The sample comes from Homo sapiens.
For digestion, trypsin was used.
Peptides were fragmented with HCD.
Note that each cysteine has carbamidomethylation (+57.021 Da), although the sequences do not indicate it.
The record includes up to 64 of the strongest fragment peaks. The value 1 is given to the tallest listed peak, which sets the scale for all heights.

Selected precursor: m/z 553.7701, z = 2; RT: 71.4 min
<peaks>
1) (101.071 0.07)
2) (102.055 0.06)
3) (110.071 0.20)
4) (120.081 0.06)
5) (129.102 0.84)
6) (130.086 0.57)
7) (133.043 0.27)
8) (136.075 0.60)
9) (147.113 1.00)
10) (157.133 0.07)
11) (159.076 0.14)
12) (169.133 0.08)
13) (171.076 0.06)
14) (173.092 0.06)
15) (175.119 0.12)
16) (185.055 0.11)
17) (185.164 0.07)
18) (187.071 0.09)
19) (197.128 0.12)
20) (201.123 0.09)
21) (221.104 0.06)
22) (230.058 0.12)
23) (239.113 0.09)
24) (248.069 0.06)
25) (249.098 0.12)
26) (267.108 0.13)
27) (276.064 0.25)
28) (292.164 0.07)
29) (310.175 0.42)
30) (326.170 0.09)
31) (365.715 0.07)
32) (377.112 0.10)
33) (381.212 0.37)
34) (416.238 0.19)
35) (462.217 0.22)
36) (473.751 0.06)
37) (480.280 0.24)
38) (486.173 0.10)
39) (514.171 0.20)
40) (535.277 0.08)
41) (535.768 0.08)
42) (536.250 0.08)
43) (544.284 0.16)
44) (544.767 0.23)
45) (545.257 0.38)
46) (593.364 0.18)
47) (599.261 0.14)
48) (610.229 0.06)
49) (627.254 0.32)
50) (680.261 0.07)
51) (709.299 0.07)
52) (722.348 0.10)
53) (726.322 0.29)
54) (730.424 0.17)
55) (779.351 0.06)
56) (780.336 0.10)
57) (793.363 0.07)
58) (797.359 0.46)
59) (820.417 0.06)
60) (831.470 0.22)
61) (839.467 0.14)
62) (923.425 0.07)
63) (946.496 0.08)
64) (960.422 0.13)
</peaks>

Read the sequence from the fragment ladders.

The neutral mass calculated from the precursor m/z 553.7701 and charge 2+ is 1105.526 Da.

y ladder, read from the C-terminal end, beginning with water plus a proton (19.018):
y1 147.113: +128.095 = K
y2 310.175: +163.062 = Y
y3 381.212: +71.037 = A
y4 480.280: +99.068 = V
y5 593.364: +113.084 = L/I
y6 730.424: +137.060 = H
y7 831.470: +101.046 = T
y8 946.496: +115.026 = D
Subtract the last y ion from the whole peptide (MH+): 160.04 = C(+57.02)

b ladder as read from the N-terminus, with a proton (1.007) as the base:
b2 276.064: +275.057 = maybe C(+57.02) + D; order not shown
b3 377.112: +101.048 = T
b4 514.171: +137.059 = H
b5 627.254: +113.083 = L/I
b6 726.322: +99.068 = V
b7 797.359: +71.037 = A
b8 960.422: +163.063 = Y
The last b ion falls 128.10 short of MH+ minus water, which corresponds to K

Peptide matched to the spectrum: CDTHLVAYK, computed mass 1105.523 Da. Note that the steps do not separate L from I.

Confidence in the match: very strong
Assignments: 110.071 H immonium; 129.102 y1-H2O; 130.086 y1-NH3; 133.043 a1; 136.075 Y immonium; 147.113 y1; 221.104 TH-H2O internal; 239.113 TH internal; 248.069 a2; 276.064 b2; 292.164 y2-H2O; 310.175 y2; 365.715 y6++; 377.112 b3; 381.212 y3; 416.238 y7++; 473.751 y8++; 480.280 y4; 486.173 a4; 514.171 b4; 544.767 precursor-H2O++; 545.257 precursor-NH3++; 593.364 y5; 599.261 a5; 627.254 b5; 726.322 b6; 730.424 y6; 779.351 b7-H2O; 797.359 b7; 831.470 y7; 946.496 y8; 960.422 b8